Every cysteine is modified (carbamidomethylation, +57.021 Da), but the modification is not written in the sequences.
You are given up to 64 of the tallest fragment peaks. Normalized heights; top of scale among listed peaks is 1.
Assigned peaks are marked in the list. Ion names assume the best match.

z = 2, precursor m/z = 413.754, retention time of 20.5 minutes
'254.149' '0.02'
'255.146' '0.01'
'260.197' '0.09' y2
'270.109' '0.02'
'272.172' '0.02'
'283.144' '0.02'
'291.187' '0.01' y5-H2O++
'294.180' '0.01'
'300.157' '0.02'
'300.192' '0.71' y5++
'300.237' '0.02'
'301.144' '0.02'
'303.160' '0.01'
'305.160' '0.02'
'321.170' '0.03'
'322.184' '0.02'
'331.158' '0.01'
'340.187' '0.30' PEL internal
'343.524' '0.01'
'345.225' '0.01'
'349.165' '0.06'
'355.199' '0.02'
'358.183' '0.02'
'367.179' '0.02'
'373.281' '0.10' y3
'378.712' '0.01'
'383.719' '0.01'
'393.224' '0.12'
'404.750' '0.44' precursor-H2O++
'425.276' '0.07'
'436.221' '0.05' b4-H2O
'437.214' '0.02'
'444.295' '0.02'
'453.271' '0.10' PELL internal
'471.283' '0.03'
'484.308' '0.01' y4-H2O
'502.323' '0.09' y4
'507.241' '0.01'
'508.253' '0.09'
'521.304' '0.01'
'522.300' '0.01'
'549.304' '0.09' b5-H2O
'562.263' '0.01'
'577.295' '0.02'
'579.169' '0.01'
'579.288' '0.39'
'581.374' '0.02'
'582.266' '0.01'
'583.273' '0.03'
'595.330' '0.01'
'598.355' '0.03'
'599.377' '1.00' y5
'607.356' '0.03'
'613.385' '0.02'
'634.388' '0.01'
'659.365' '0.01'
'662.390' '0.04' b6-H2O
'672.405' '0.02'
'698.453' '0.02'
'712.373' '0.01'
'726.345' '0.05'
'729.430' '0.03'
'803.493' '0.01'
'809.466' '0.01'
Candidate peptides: {"QVPELLK": "50%", "QVPELIK": "50%"}

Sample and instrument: The sample analysed here came from Myxococcus xanthus DK 1622. Enzymatic digestion was performed using trypsin. Fragmentation was carried out by HCD, with Orbitrap Exploris 480 as the instrument.